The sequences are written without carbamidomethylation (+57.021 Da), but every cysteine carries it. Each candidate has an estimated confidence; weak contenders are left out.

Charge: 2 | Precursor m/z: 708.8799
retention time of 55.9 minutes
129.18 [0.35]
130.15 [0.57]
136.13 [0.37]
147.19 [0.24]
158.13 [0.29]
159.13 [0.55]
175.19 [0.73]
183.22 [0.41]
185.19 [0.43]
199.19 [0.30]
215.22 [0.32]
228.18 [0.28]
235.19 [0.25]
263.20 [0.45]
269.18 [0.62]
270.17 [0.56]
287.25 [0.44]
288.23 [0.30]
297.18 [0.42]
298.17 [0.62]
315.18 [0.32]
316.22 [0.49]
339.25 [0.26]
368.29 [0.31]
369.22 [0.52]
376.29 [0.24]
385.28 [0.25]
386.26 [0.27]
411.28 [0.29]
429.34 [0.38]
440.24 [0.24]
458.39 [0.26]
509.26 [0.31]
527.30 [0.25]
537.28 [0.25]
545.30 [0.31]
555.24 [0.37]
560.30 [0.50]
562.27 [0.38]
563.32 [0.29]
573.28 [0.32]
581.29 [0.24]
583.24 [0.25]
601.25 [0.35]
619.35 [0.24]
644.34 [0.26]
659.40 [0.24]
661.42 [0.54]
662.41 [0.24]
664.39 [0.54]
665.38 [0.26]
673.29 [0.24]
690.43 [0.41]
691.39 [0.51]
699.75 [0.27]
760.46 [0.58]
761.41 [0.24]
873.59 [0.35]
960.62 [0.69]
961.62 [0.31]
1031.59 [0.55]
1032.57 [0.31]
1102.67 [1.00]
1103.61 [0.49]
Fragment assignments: y1 +R at 175.19; y2 +L at 288.23; y4 +CN at 562.27; y5 +V at 661.42; y6 +V at 760.46; y7 +L at 873.59; y8 +S at 960.62; y9 +A at 1031.59; y10 +A at 1102.67; b2 +QW at 315.18; b3 +A at 386.26; y1-NH3 at 158.13; y3-NH3 at 385.28; y5-NH3 at 644.34; b2-H2O at 297.18; b2-NH3 at 298.17; b3-NH3 at 369.22; b4-NH3 at 440.24; b5-NH3 at 527.30; a2 at 287.25; parent-H2O(2+) at 699.75; immonium W at 159.13; y5 M+1 at 662.41; y6 M+1 at 761.41; y8 M+1 at 961.62; y9 M+1 at 1032.57; y10 M+1 at 1103.61
Top hit: QWAASLVVCNLR - 99%
Mods: only the fixed ones | Molecular formula: C62H101N19O17S | Calculated monoisotopic mass: 1415.7344 Da | Precursor mass error: +7.7 ppm | Bond coverage: 9 of 11 | Organism: Trypanosoma brucei

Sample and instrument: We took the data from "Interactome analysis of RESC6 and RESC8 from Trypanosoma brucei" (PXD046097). Sample organism: Trypanosoma brucei. The proteins were cleaved with trypsin. Data were collected with HCD fragmentation on Orbitrap Fusion Lumos. MS2 resolution: low (0.5 m/z tolerance).